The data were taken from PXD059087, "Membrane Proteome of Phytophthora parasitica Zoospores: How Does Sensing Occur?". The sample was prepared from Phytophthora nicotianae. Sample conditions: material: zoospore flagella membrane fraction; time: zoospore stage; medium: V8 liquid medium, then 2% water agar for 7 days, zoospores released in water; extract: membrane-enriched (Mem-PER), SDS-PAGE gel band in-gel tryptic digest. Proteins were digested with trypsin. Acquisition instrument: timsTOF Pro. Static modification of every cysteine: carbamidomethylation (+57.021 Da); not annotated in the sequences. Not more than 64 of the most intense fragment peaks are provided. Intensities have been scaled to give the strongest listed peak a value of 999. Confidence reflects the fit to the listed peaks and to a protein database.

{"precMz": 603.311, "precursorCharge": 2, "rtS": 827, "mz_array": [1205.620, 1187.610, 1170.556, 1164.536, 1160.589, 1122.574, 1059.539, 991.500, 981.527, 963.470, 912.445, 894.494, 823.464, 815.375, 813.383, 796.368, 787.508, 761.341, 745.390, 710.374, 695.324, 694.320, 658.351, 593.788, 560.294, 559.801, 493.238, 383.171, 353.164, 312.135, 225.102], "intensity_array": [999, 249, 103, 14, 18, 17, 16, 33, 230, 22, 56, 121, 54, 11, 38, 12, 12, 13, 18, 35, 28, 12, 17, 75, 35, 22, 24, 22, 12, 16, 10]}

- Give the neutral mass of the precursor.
  1204.607 Da, found by subtracting 1.00728 from the m/z and multiplying the difference by 2.

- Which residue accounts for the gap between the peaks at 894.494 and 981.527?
  A gap of 87.033 fits serine (S), residue mass 87.032.

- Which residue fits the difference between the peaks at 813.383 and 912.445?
  For a gap of 99.062, the match is valine (V), with residue mass 99.068.

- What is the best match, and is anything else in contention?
  SHSAISTEVFK (0.99)

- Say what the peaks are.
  {"225.10": "b2", "312.14": "b3", "383.17": "b4", "559.80": "y10^2+", "710.37": "y6", "813.38": "b8", "823.46": "y7", "894.49": "y8", "912.45": "b9", "981.53": "y9", "1059.54": "b10", "1205.62": "p"}

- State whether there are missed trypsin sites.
  No site was missed.

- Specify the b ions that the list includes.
  b2, b3, b4, b8, b9 and b10.

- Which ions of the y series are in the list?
  y6, y7, y8, y9 and y10.